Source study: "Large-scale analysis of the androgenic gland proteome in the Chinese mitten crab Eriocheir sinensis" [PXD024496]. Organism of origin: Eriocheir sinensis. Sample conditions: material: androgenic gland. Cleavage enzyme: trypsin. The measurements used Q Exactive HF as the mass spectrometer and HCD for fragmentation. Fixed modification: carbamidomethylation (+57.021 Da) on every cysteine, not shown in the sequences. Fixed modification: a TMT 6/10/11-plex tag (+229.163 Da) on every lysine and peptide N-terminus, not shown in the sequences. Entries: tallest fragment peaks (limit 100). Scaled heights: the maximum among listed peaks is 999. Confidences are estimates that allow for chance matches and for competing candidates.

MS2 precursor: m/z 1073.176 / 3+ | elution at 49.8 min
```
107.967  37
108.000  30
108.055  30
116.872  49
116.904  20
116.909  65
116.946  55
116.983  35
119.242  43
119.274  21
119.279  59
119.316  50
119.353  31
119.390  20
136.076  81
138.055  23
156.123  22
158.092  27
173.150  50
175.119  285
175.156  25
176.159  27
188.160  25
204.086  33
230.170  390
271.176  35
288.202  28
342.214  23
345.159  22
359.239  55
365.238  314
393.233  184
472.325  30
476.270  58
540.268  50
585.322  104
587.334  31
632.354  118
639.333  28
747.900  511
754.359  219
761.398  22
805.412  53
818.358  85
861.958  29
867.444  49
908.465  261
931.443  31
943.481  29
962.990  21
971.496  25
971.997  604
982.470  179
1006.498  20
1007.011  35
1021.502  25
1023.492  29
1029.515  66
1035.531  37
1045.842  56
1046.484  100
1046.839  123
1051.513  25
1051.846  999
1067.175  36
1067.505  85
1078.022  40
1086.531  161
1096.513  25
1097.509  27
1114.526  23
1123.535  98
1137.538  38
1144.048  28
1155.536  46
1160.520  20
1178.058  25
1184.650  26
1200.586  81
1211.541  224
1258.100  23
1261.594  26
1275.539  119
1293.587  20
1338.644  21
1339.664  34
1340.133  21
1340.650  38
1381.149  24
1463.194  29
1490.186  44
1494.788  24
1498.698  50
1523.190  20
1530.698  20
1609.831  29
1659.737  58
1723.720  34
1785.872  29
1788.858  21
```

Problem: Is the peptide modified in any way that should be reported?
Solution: Yes, namely oxidation on M2 and deamidation on N8.

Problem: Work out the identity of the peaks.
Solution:
175.119 y(1)
288.202 y(2)
359.239 y(3)
472.325 y(4)
632.354 y(5)
761.398 y(6)
908.465 y(7)
1023.492 y(8)
1137.538 y(9)
1494.788 y(10)
747.900 y(10)^2
1609.831 y(11)
805.412 y(11)^2
861.958 y(12)^2
943.481 y(13)^2
971.997 y(14)^2
1029.515 y(15)^2
1086.531 y(16)^2
1144.048 y(17)^2
1200.586 y(18)^2
1258.100 y(19)^2
393.233 b(1)
540.268 b(2)
818.358 b(4)
931.443 b(5)
1160.520 b(7)
1275.539 b(8)
1723.720 b(12)
1155.536 b(15)^2
1293.587 b(17)^2
158.092 y(1)-17
271.176 y(2)-17
342.214 y(3)-17
962.990 y(14)-18^2
1078.022 y(16)-17^2
476.270 b(2)-64
639.333 b(3)-64
754.359 b(4)-64
867.444 b(5)-64
982.470 b(6)-64
1096.513 b(7)-64
1211.541 b(8)-64
1659.737 b(12)-64
365.238 a(1)
1051.846 parent-64^3
1067.175 parent-18^3
1067.505 parent-17^3
345.159 internal-CLA
587.334 internal-DKN
136.076 imm(Y)
230.170 cleaved tag
1097.509 b(7)-64+i

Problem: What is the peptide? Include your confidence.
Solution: YM(ox)YDIDNN(deam)GYLDKNDFECLALR (confidence 99%)

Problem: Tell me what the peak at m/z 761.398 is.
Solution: The peak at m/z 761.398 belongs to y(6), i.e. the last 6 residues (ECLALR), charge 1+.

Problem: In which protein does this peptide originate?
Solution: Sarcoplasmic calcium-binding protein variant c (SCPc, A0A0B5JJZ2), residues 15 to 36 (not unique: other genes encoding it, 2).